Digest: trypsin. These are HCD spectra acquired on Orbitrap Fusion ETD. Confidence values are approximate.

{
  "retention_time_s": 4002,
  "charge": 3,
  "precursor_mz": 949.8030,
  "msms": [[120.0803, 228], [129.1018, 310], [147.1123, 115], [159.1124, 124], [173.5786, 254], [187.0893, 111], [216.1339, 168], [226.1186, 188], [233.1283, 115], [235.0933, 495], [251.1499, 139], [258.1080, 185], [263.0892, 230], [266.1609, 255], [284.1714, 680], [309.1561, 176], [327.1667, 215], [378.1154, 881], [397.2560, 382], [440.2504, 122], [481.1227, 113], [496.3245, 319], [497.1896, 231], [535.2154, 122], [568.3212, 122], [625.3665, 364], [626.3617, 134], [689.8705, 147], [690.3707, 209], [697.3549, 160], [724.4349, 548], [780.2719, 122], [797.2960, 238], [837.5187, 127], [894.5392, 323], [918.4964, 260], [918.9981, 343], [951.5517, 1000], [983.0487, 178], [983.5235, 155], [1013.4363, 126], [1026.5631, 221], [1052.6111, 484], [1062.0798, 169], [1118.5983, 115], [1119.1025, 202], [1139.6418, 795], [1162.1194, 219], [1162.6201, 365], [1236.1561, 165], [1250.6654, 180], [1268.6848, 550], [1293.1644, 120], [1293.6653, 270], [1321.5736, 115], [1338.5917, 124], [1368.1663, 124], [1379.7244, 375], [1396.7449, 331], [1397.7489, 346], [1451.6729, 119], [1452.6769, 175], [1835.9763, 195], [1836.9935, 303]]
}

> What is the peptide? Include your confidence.
#1 IC(mmts)DFSNASKPQTIQESTGGIVEVLHK: 99%

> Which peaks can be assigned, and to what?
120.0803 = immonium F; 129.1018 = y(1)-H2O; 147.1123 = y(1); 216.1339 = internal SK; 226.1186 = internal PQ; 235.0933 = a(2); 251.1499 = internal LH; 258.1080 = internal QE; 263.0892 = b(2); 266.1609 = y(2)-H2O; 284.1714 = y(2); 309.1561 = internal PQT-H2O; 327.1667 = internal PQT; 378.1154 = b(3); 397.2560 = y(3); 440.2504 = internal PQTI; 496.3245 = y(4); 625.3665 = y(5); 689.8705 = y(13)-H2O^2+; 690.3707 = y(13)-H2O^2+ 13C; 697.3549 = internal PQTIQE; 724.4349 = y(6); 780.2719 = b(7)-NH3; 797.2960 = b(7); 837.5187 = y(7); 894.5392 = y(8); 918.4964 = y(17)^2+; 918.9981 = y(17)^2+ 13C; 1052.6111 = y(10); 1118.5983 = y(21)^2+; 1119.1025 = y(21)^2+ 13C; 1139.6418 = y(11); 1162.1194 = y(22)^2+; 1162.6201 = y(22)^2+ 13C; 1250.6654 = y(12)-H2O; 1268.6848 = y(12); 1293.1644 = y(24)^2+; 1293.6653 = y(24)^2+ 13C; 1338.5917 = b(12); 1379.7244 = y(13)-NH3; 1396.7449 = y(13); 1397.7489 = y(13) 13C; 1451.6729 = b(13); 1452.6769 = b(13) 13C; 1835.9763 = y(17); 1836.9935 = y(17) 13C

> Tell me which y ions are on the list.
y1, y2, y3, y4, y5, y6, y7, y8, y10, y11, y12, y13, y17, y21, y22 and y24.